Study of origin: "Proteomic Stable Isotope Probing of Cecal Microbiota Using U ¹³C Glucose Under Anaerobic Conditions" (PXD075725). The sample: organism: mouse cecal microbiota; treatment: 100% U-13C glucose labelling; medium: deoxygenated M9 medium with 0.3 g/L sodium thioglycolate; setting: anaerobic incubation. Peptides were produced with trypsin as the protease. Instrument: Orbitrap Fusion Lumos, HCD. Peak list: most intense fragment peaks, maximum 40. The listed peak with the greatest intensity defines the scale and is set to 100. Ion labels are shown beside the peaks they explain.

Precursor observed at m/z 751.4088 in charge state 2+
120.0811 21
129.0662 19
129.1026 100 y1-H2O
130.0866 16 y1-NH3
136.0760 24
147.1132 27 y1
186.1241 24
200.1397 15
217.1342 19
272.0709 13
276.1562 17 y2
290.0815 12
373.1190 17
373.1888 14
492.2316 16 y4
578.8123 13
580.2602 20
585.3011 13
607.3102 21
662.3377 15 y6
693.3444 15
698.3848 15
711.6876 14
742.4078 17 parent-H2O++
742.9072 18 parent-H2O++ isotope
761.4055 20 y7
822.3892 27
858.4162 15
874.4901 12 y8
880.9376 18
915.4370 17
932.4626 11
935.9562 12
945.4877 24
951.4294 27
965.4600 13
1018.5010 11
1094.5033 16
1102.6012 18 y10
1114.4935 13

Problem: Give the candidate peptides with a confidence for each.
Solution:
  EAAKDLIVAVTDEK, 99%
Probably co-isolated: ARLDEIC(cam)GKIEASEAPESFK [z=3] - 585.3011: b5 | 607.3102: y5 | 698.3848: b6 | 858.4162: b7 | 915.4370: b8 | 965.4600: y9 | 1094.5033: y10